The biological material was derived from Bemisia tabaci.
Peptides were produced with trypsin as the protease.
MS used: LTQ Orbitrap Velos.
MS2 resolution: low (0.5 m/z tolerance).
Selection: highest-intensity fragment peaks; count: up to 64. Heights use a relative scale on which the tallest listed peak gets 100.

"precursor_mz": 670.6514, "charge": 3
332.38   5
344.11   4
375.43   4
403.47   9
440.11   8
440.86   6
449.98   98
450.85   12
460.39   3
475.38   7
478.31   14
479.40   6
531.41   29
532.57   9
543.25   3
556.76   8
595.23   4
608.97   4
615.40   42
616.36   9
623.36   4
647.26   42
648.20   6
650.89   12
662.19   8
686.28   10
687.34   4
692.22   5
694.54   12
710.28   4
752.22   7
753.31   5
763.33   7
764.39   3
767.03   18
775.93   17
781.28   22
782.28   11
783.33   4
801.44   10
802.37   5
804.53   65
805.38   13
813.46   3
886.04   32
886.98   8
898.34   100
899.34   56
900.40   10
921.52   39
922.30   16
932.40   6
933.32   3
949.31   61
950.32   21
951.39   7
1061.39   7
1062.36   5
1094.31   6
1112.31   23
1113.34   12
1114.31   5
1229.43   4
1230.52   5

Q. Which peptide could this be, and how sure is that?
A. {"APAYGYSAPAYPDAHPAYK": "near certain, 99%"}

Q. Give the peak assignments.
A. 478.31 is y4 | 686.28 is y6 +AH | 801.44 is y7 +D | 898.34 is y8 +P | 449.98 is y8^2 | 1061.39 is y9 +Y | 531.41 is y9^2 | 1229.43 is y11 +PA | 650.89 is y12^2 +A | 694.54 is y13^2 +S | 775.93 is y14^2 +Y | 804.53 is y15^2 +G | 886.04 is y16^2 +Y | 921.52 is y17^2 +A | 647.26 is y18^3 +P | 623.36 is b6 | 710.28 is b7 +S | 781.28 is b8 +A | 440.11 is b9^2 +P | 949.31 is b10 +A | 475.38 is b10^2 | 1112.31 is b11 +Y | 556.76 is b11^2 | 932.40 is b18^2 | 692.22 is b7-H2O | 763.33 is b8-H2O | 595.23 is a6 | 615.40 is y5 or y11^2 | 767.03 is b15^2 or y14-H2O^2 | 479.40 is y4 M+1 | 687.34 is y6 M+1 | 764.39 is b8-H2O M+1 | 782.28 is b8 M+1 | 802.37 is y7 M+1 | 899.34 is y8 M+1 | 950.32 is b10 M+1 | 1062.36 is y9 M+1 | 1113.34 is b11 M+1

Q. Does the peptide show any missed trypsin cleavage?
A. Missed sites: 0.

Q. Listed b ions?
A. b6, b7, b8, b9, b10, b11 and b18.